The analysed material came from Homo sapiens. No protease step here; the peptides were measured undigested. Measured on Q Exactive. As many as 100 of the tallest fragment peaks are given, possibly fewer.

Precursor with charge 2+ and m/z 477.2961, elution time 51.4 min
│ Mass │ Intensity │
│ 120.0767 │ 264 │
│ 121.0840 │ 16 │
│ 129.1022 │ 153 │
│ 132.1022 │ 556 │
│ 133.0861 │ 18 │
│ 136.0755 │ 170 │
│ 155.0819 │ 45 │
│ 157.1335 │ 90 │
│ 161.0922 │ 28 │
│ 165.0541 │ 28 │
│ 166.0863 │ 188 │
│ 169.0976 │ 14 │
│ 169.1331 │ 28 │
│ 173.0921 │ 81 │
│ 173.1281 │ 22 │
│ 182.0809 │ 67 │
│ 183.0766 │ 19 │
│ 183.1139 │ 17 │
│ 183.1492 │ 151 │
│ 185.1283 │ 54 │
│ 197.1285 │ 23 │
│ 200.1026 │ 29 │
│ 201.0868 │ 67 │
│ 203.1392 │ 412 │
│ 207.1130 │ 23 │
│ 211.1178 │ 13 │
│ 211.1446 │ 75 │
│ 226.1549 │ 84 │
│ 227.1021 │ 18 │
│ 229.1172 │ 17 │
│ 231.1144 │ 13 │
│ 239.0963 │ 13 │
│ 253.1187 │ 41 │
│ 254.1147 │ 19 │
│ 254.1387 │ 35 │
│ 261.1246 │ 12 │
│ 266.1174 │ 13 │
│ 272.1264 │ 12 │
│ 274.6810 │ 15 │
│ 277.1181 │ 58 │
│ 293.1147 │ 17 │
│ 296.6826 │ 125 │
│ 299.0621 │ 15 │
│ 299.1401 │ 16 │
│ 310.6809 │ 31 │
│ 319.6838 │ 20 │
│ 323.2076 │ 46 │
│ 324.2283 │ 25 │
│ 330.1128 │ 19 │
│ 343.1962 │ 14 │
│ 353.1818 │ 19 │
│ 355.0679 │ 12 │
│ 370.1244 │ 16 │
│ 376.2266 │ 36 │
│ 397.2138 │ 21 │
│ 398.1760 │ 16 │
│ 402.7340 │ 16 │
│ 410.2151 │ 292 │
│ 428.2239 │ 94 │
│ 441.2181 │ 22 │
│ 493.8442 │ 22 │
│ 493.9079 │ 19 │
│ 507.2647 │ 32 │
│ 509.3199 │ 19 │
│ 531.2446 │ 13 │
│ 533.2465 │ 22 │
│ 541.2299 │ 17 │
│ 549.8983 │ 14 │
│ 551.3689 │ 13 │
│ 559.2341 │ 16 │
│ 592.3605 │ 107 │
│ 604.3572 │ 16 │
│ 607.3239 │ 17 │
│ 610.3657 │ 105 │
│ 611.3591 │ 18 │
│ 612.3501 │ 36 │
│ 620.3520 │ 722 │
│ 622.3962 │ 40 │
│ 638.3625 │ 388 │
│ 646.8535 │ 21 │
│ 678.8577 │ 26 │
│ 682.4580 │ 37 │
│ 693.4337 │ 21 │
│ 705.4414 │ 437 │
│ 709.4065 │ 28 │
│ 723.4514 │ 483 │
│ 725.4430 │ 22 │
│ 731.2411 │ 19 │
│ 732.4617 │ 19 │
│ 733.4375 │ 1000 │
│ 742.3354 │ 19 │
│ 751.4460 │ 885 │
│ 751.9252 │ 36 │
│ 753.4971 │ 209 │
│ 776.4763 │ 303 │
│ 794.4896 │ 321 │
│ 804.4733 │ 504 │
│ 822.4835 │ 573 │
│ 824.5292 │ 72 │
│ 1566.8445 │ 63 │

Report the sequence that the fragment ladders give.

The precursor appears at m/z 477.2961 with charge 2+; its neutral mass is 952.578 Da.

y-ion series, C-terminus onward, starting at 19.018 (water plus a proton):
y1 132.1022: +113.0844 = L/I
y2 203.1392: +71.0370 = A
y 682.4580: +479.3188 = residues left unassigned
y 753.4971: +71.0391 = A
y 824.5292: +71.0321 = A
From the final y ion to the whole peptide (MH+): 129.06 = E

The b series is read from the N-terminus and starts from a proton (1.007):
b2 201.0868: +200.0795 = possibly A + E, or C + P
b3 272.1264: +71.0396 = A
b4 428.2239: +156.0975 = R
b6 638.3625: +210.1386 = possibly L/I + P
b7 751.4460: +113.0835 = L/I
b8 822.4835: +71.0375 = A
Last b ion to MH+ minus water: 113.09 = L/I

These steps get as far as EAAR{210.1386}LAL, leaving the gaps open. L is written for L/I.

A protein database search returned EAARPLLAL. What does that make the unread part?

210.1386 = PL (calculated 210.137)
Peptide mass: 952.571 Da (calculated).

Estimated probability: 99%
Peak annotations:
- y1, 132.1022
- a2, 173.0921
- b2-H2O, 183.0766
- int. PL-CO, 183.1492
- y2-H2O, 185.1283
- b2, 201.0868
- y2, 203.1392
- int. PL, 211.1446
- b3-H2O, 254.1147
- b5-H2O++, 254.1387
- b3, 272.1264
- b6-H2O++, 310.6809
- b6++, 319.6838
- int. PLL, 324.2283
- b7++, 376.2266
- b4-H2O, 410.2151
- b4, 428.2239
- b5-H2O, 507.2647
- a6, 610.3657
- b6-H2O, 620.3520
- b6, 638.3625
- y6, 682.4580
- a7, 723.4514
- b7-H2O, 733.4375
- b7, 751.4460
- y7, 753.4971
- a8, 794.4896
- b8-H2O, 804.4733
- b8, 822.4835
- y8, 824.5292